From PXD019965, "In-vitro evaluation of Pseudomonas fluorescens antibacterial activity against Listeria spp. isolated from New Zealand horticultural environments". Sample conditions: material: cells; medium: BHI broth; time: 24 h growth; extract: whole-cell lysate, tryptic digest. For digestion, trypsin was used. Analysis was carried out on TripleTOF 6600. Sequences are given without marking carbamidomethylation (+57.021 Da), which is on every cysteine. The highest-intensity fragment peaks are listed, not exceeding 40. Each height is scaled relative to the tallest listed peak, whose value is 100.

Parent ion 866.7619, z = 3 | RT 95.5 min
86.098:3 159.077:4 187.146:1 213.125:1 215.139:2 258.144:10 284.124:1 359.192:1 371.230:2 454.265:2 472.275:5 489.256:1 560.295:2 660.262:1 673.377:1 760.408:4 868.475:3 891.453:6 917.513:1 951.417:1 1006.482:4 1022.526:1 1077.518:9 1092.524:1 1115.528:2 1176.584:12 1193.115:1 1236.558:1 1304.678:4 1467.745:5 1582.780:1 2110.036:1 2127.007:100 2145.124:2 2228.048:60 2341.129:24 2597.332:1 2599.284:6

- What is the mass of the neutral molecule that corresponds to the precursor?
  2597.264 Da, found by subtracting 1.00728 from the m/z and multiplying the difference by 3.

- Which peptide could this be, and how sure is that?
  * SAVITPADFNDYKVADMSLAAWGR (prob. 99%)

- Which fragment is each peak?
  489.256 = y4, 560.295 = y5, 673.377 = y6, 760.408 = y7, 891.453 = y8, 1006.482 = y9, 1077.518 = y10, 1176.584 = y11, 1304.678 = y12, 1467.745 = y13, 1582.780 = y14, 2127.007 = y19, 2228.048 = y20, 2341.129 = y21, 159.077 = b2, 258.144 = b3, 371.230 = b4, 472.275 = b5, 2110.036 = b20, 454.265 = b5-H2O, 187.146 = int(IT-CO), 215.139 = int(IT), 284.124 = int(PAD), 660.262 = int(PADFND), 86.098 = immonium L/I